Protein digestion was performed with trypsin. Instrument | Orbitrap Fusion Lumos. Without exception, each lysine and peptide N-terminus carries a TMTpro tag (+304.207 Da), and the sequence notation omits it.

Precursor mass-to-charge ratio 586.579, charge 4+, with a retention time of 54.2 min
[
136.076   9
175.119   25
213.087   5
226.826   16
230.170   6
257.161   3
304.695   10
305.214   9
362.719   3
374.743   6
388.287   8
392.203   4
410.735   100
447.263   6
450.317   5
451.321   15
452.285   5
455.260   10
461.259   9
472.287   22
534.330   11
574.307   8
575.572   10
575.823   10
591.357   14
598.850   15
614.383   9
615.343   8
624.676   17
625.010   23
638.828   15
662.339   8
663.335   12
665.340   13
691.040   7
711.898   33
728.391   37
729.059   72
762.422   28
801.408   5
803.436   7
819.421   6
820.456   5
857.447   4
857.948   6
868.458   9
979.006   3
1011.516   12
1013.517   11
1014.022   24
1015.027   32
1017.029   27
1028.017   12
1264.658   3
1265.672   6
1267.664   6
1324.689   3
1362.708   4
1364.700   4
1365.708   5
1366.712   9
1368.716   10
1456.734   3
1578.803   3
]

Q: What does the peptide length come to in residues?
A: 14 residues.

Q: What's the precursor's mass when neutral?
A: It is 2342.287 Da, since (m/z − 1.00728) × 4 gives that value.

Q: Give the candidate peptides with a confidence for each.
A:
  FRPDTPEEYKPTVR | 99%

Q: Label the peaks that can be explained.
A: 136.08 = imm(Y); 175.12 = y1; 213.09 = int PD; 257.16 = y2-NH3; 304.70 = b2²⁺; 305.21 = intact tag; 410.74 = b4²⁺; 452.29 = b1; 455.26 = y4-NH3; 461.26 = b5²⁺; 472.29 = y4; 534.33 = y6²⁺; 574.31 = b7²⁺; 591.36 = b2-NH3; 598.85 = y7²⁺; 624.68 = b10³⁺; 625.01 = b10³⁺ M+1; 638.83 = b8²⁺; 711.90 = y9²⁺; 762.42 = y10²⁺; 803.44 = b4-NH3; 820.46 = b4; 868.46 = y12²⁺

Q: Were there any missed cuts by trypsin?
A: Zero.